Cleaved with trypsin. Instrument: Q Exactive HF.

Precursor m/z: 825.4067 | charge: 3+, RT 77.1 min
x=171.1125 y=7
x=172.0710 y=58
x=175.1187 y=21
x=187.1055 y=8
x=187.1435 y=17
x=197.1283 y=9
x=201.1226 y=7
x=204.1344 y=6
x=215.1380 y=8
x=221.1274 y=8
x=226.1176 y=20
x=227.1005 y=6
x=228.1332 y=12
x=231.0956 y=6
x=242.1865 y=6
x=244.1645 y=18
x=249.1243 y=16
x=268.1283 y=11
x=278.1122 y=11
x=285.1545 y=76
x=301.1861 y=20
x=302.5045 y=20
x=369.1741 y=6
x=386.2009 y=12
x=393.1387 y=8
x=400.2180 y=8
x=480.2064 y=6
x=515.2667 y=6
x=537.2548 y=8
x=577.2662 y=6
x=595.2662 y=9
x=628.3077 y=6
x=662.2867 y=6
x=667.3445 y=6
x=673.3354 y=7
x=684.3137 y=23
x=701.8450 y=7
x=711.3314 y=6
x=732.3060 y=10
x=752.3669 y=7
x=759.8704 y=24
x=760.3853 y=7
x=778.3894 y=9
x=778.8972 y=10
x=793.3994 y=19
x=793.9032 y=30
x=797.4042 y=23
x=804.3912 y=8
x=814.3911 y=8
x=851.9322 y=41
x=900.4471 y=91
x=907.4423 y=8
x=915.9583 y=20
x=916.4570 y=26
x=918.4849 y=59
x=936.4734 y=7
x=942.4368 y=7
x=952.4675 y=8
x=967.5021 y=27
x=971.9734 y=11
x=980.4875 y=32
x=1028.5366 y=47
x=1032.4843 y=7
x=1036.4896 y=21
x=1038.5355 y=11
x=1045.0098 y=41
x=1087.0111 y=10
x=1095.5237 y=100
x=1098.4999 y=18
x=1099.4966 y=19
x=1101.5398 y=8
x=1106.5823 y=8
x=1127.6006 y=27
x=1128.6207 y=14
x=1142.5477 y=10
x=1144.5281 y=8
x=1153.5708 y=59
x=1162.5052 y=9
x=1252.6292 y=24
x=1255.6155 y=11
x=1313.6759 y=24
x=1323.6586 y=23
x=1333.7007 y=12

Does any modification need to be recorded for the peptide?
None to report.

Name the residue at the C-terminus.
Lysine, symbol K.

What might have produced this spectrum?
NGLTEEQFNQWVKPEEMLGPK (99%)

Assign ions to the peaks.
171.1125 internal GL; 172.0710 b2; 187.1435 internal LT-CO; 197.1283 internal LT-H2O; 215.1380 internal LT; 227.1005 internal PE; 231.0956 internal TE; 244.1645 y2; 268.1283 b3-NH3; 285.1545 b3; 301.1861 y3; 369.1741 b4-NH3; 386.2009 b4; 778.3894 y13(2+); 778.8972 y13(2+) isotope; 851.9322 y14(2+); 900.4471 y8; 907.4423 y15-NH3(2+); 915.9583 y15(2+); 916.4570 y15(2+) isotope; 971.9734 y16-NH3(2+); 980.4875 y16(2+); 1028.5366 y9; 1036.4896 y17-NH3(2+); 1045.0098 y17(2+); 1087.0111 y18-NH3(2+); 1095.5237 y18(2+); 1127.6006 y10; 1313.6759 y11
Likely interfering peptide: M(+15.99)PMEQVPILEFDGK (2+, m/z 825.40): 204.1344 y2; 595.2662 y5; 732.3060 b6; 918.4849 y8; 942.4368 b8